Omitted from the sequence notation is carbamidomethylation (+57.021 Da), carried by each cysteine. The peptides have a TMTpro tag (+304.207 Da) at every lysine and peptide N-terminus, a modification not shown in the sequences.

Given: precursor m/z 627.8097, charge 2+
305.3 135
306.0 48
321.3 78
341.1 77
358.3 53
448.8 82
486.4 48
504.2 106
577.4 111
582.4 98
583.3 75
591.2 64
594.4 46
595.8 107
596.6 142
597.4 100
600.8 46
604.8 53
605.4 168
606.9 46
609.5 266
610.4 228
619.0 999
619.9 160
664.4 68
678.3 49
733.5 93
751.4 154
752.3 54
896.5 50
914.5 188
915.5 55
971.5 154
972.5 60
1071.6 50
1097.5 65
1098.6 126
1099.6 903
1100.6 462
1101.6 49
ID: SGQSSYGQH (prob. 99%)
PTMs: only the fixed ones
Precursor error: +7.0 ppm
Explained intensity: 63%
Bonds covered: 6 of 8
Protein match: Filaggrin-2 (FLG2, Q5D862)
Residues whose order the peaks leave open: S1-Q3
Peaks accounted for: 341.1 [y3] | 504.2 [y4] | 577.4 [b3] | 591.2 [y5] | 619.0 [precursor-H2O^2] | 664.4 [b4] | 678.3 [y6] | 733.5 [b5-H2O] | 751.4 [b5] | 752.3 [b5+i] | 896.5 [b6-H2O] | 914.5 [b6] | 915.5 [b6+i] | 971.5 [b7] | 972.5 [b7+i] | 1071.6 [a8] | 1099.6 [b8] | 1100.6 [b8+i]

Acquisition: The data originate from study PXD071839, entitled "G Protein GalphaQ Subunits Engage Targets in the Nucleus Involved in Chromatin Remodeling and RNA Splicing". The analysed material came from Homo sapiens. The sample: strain: HEK293A; material: cells; extract: streptavidin pulldown of biotinylated proteins; multiplexed conditions: Galphaq(Q209L)-TurboID, Galphaq(wild type)-TurboID, TurboID-CaaX control. The proteins underwent trypsin digestion. Instrument = Orbitrap Fusion; fragmentation = CID. Expect fragment mass errors of up to 0.5 m/z.